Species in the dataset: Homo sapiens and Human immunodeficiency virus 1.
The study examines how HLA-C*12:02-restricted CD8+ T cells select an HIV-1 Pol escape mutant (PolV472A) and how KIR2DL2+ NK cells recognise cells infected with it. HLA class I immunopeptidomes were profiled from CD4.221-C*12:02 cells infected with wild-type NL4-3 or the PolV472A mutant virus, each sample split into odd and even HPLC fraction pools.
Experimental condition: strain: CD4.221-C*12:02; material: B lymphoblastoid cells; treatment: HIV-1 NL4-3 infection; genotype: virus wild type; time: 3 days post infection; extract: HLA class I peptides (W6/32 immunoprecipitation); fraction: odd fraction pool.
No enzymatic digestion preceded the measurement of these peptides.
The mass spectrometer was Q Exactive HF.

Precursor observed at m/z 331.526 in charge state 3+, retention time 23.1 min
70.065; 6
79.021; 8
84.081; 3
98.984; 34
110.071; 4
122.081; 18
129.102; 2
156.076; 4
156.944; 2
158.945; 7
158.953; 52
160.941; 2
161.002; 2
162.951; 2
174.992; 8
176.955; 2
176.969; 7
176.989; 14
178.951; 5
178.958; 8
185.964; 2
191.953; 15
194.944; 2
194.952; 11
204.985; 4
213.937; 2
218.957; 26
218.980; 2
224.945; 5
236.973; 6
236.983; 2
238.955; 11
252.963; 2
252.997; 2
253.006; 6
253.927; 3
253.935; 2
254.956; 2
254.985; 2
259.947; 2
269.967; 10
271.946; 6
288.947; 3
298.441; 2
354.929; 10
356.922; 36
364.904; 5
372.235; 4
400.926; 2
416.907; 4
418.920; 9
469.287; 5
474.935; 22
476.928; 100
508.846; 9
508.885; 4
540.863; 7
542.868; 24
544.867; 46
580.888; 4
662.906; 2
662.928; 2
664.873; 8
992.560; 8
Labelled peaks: y1 +H (156.076), b3 +RSK (372.235), b4 +P (469.287), parent (992.560), imm(P) (70.065), imm(K-NH3) (84.081), imm(H) (110.071)
Potential peptides:
#1 RSKPPATVH - 0.80
Observed mass: 991.556 Da